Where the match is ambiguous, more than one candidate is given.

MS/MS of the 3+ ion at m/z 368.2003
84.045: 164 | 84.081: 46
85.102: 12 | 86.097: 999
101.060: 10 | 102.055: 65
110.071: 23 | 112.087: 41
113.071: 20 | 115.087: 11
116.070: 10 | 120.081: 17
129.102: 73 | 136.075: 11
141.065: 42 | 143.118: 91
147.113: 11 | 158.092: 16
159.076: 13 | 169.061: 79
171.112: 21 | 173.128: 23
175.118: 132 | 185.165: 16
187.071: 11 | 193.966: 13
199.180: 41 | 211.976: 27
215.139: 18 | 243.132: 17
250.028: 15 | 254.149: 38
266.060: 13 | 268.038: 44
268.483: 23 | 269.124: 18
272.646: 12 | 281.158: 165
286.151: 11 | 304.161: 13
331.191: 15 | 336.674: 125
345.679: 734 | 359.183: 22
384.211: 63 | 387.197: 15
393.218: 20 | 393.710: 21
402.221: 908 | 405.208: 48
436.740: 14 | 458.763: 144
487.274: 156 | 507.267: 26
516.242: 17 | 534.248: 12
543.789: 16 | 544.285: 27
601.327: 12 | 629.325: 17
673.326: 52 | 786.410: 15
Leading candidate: EGLIERTER - confident, 99%
Calculated mass: 1101.5778 Da
Precursor error: +1.1 ppm
Intensity explained: 85%
Bonds covered: 8 of 8
From protein: Large ribosomal subunit protein mL45 (MRPL45, Q9BRJ2)
Location: 103-111
Species: Homo sapiens
Observed mass: 1101.579 Da
Order taken from the database: none
Peak annotations:
| m/z | ion |
|---|---|
| 86.097 | L/I immonium |
| 402.221 | y6++ |
| 345.679 | y5++ |
| 281.158 | y4++ |
| 84.045 | E-H2O immonium |
| 487.274 | y8++ |
| 458.763 | y7++ |
| 175.118 | y1+ |
| 336.674 | y5-H2O++ |
| 143.118 | internal GL-CO |
| 169.061 | b2-H2O+ |
| 102.055 | a1+ |
| 673.326 | y5-NH3+ |
| 405.208 | y3+ |
| 112.087 | R-NH3 immonium |
| 544.285 | y4-NH3+ |
| 268.483 | y6+++ |
| 393.710 | y6-NH3++ |
| 171.112 | internal GL |
| 393.218 | y6-H2O++ |
| 215.139 | internal IE-CO |
| 516.242 | internal ERTE |
| 243.132 | internal IE |
| 158.092 | y1-NH3+ |
| 786.410 | y6-NH3+ |
| 387.197 | y3-H2O+ |
| 159.076 | a2+ |
| 304.161 | y2+ |
| 272.646 | y4-NH3++ |
| 286.151 | y2-H2O+ |
| 187.071 | b2+ |

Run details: Species in the dataset: Homo sapiens and Mus musculus. Enzyme: trypsin. Spectrometer: Q Exactive.